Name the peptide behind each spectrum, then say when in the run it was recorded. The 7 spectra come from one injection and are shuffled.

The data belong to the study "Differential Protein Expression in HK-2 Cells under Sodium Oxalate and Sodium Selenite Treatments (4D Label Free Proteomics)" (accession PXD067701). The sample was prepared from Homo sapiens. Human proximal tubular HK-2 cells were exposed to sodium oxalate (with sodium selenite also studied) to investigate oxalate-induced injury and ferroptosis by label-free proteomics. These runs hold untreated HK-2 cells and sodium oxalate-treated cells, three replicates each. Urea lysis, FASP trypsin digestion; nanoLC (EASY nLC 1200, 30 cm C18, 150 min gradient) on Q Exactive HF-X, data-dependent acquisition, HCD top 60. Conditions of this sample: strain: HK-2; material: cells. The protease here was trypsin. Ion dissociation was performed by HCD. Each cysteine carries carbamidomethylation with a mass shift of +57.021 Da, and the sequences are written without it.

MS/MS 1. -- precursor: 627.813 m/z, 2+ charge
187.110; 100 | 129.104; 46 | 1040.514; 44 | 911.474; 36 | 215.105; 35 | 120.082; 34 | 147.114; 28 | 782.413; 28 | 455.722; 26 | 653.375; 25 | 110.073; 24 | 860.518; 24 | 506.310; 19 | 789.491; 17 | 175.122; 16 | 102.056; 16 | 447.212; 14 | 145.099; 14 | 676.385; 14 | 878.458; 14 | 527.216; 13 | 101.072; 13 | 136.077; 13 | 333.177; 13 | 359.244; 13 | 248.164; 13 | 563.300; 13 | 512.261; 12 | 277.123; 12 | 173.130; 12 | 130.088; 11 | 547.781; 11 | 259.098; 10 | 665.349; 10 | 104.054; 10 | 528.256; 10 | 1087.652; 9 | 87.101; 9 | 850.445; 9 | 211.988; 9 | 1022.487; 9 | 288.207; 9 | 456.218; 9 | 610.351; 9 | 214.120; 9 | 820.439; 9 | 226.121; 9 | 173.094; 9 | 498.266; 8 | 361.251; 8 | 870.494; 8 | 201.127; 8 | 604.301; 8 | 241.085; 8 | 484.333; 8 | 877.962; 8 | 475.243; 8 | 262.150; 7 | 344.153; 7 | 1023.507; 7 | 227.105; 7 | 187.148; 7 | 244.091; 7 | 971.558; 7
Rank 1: DVEEEFFALR, probability 0.99
Ions assigned: {"187.110": "a2", "1040.514": "y8", "911.474": "y7", "215.105": "b2", "120.082": "immonium F", "782.413": "y6", "653.375": "y5", "506.310": "y4", "175.122": "y1", "102.056": "immonium E", "359.244": "y3", "1022.487": "y8-H2O", "288.207": "y2", "344.153": "b3", "1023.507": "y8-NH3"}
Retention time: 88.6 min

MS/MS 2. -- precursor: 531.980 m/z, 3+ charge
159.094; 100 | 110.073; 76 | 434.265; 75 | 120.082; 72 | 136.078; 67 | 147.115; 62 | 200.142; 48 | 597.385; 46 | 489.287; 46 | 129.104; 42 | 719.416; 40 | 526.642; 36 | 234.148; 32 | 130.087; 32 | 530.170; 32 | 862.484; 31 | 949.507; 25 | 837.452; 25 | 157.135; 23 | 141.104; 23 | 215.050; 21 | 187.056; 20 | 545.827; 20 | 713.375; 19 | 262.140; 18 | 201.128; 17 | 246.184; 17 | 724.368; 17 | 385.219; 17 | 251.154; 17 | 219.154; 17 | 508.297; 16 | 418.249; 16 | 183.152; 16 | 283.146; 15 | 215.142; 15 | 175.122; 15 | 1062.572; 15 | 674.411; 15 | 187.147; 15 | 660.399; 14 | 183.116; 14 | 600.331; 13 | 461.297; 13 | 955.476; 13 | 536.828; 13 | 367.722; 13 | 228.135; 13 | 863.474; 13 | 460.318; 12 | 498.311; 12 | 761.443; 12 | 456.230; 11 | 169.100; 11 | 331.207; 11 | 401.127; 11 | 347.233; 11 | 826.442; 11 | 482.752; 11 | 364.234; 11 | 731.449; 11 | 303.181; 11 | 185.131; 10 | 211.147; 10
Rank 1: APILHLSGMDVTIVK, probability 0.99
Ions assigned: {"110.073": "immonium H", "147.115": "y1", "129.104": "y1-H2O", "130.087": "y1-NH3", "862.484": "y8", "949.507": "y9", "141.104": "a2", "246.184": "y2", "508.297": "y14^3", "1062.572": "y10", "674.411": "y6", "600.331": "y11^2", "460.318": "y4", "169.100": "b2"}
Retention time: 79.9 min

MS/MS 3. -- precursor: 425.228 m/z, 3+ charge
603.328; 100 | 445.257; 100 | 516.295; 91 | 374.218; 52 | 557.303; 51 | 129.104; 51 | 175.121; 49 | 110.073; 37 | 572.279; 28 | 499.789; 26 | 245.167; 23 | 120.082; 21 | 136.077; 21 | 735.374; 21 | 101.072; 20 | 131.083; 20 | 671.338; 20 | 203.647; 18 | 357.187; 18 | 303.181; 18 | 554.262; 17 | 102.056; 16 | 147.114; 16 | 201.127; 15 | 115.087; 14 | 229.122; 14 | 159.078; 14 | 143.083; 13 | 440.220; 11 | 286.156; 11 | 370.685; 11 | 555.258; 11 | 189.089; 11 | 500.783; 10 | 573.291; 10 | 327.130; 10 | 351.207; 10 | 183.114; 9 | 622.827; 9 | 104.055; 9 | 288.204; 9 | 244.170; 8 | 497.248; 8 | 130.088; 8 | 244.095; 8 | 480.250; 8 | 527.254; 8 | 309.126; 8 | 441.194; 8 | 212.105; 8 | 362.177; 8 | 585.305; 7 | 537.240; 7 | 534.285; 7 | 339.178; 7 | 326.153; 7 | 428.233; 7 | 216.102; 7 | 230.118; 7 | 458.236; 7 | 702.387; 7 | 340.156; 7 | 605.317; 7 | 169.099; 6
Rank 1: LDQTNVSAAAQR, probability 0.99
Ions assigned: {"603.328": "y6", "445.257": "y4", "516.295": "y5", "374.218": "y3", "175.121": "y1", "572.279": "b5", "101.072": "immonium Q", "131.083": "int. SA-CO", "671.338": "b6", "357.187": "y3-NH3", "303.181": "y2", "554.262": "b5-H2O", "201.127": "a2", "115.087": "int. AA-CO", "229.122": "b2", "159.078": "int. SA", "143.083": "int. AA", "440.220": "b4-H2O", "286.156": "y2-NH3", "244.095": "int. DQ", "212.105": "int. QT-H2O", "428.233": "y4-NH3", "216.102": "int. TN", "230.118": "int. QT", "458.236": "b4", "340.156": "b3-NH3"}
Retention time: 17.0 min

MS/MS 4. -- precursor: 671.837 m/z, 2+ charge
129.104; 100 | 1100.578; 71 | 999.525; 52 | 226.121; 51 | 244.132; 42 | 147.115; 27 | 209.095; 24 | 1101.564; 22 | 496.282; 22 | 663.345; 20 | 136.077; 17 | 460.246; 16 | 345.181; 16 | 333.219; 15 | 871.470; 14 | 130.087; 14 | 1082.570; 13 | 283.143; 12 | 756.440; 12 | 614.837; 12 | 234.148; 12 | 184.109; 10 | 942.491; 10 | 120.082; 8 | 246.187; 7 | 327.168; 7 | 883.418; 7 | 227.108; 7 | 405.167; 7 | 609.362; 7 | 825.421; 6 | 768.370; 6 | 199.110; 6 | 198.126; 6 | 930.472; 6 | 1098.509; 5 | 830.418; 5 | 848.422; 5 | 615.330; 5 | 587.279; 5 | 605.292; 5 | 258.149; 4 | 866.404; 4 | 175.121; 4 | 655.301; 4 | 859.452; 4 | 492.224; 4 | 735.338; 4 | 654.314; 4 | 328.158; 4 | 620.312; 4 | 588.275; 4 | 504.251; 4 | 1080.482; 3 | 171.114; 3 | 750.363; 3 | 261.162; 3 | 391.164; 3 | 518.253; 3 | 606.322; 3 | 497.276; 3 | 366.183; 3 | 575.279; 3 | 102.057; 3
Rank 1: CPFLHIDPESK, probability 0.99
Ions assigned: {"129.104": "y1-H2O", "147.115": "y1", "460.246": "y4", "345.181": "y3-H2O", "130.087": "y1-NH3", "234.148": "y2", "120.082": "immonium F", "883.418": "b7", "405.167": "b3", "825.421": "y7", "655.301": "b5", "328.158": "b5^2", "518.253": "b4", "575.279": "y5", "102.057": "immonium E"}
Retention time: 31.6 min

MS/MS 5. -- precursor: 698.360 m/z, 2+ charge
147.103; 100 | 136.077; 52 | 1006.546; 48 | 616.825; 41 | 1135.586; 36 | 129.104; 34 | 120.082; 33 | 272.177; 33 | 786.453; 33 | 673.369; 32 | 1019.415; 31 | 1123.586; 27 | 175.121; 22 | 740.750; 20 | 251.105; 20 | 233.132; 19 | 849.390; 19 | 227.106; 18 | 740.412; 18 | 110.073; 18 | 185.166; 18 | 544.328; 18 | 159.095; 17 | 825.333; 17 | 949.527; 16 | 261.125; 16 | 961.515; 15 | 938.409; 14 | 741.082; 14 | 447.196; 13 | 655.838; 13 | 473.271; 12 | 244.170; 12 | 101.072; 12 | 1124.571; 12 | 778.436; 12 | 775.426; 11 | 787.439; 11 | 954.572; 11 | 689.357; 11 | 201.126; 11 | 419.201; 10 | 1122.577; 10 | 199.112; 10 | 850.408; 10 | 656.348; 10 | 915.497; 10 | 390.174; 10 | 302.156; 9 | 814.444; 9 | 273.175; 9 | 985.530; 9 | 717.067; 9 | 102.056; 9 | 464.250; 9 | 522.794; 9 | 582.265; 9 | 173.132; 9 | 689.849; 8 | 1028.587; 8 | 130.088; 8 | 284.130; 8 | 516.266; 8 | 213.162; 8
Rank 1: YPEGYLEALANR, probability 0.99
Ions assigned: {"136.077": "immonium Y", "1006.546": "y9", "616.825": "y11^2", "1135.586": "y10", "786.453": "y7", "673.369": "y6", "175.121": "y1", "233.132": "a2", "544.328": "y5", "949.527": "y8", "261.125": "b2", "447.196": "b4", "689.357": "p-H2O^2", "656.348": "y6-NH3", "390.174": "b3", "102.056": "immonium E", "689.849": "p-NH3^2"}
Retention time: 58.2 min

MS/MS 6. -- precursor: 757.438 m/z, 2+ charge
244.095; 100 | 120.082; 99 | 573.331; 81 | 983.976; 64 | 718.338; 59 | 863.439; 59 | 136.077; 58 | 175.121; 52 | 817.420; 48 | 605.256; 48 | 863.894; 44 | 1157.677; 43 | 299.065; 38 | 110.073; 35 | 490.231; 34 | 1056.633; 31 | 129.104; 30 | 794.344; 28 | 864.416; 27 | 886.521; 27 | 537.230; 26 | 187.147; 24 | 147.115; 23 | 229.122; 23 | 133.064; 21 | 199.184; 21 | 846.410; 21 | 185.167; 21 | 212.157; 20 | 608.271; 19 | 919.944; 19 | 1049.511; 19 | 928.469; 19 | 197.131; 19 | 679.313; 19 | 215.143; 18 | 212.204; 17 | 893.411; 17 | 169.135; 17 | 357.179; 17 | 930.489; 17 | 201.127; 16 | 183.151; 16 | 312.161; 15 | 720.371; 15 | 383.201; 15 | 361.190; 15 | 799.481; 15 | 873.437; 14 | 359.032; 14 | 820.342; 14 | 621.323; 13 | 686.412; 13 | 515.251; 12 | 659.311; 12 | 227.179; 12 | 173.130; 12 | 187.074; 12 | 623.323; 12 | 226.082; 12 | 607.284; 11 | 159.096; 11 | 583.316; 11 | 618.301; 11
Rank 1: DQLTGLSLLPLSEK, probability 0.99
Ions assigned: {"244.095": "b2", "573.331": "y5", "1157.677": "y11", "1056.633": "y10", "129.104": "y1-H2O", "886.521": "y8", "147.115": "y1", "357.179": "b3", "799.481": "y7", "686.412": "y6", "515.251": "b5", "226.082": "b2-H2O"}
Retention time: 114.9 min

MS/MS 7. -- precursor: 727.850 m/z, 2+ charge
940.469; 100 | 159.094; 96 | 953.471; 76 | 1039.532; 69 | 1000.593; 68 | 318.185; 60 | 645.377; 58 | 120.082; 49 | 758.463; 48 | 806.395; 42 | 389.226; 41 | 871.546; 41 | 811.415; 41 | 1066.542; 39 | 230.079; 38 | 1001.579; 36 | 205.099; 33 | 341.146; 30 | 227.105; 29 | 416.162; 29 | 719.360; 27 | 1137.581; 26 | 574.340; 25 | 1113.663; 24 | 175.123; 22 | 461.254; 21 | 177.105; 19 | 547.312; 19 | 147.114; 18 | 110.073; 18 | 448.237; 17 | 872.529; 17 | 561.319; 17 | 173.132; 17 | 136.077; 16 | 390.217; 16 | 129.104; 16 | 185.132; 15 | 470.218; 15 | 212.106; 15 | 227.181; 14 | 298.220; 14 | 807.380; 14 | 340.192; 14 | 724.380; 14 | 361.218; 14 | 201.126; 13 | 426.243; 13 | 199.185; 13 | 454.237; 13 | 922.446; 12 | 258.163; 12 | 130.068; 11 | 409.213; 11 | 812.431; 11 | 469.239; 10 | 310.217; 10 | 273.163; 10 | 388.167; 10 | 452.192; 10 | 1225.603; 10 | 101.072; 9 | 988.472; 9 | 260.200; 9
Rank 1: DNWVESYLSWR, probability 0.99
Ions assigned: {"940.469": "y7", "159.094": "immonium W", "1039.532": "y8", "811.415": "y6", "230.079": "b2", "416.162": "b3", "175.123": "y1", "448.237": "y3", "561.319": "y4", "136.077": "immonium Y", "724.380": "y5", "922.446": "y7-H2O", "388.167": "a3", "1225.603": "y9"}
Retention time: 110.9 min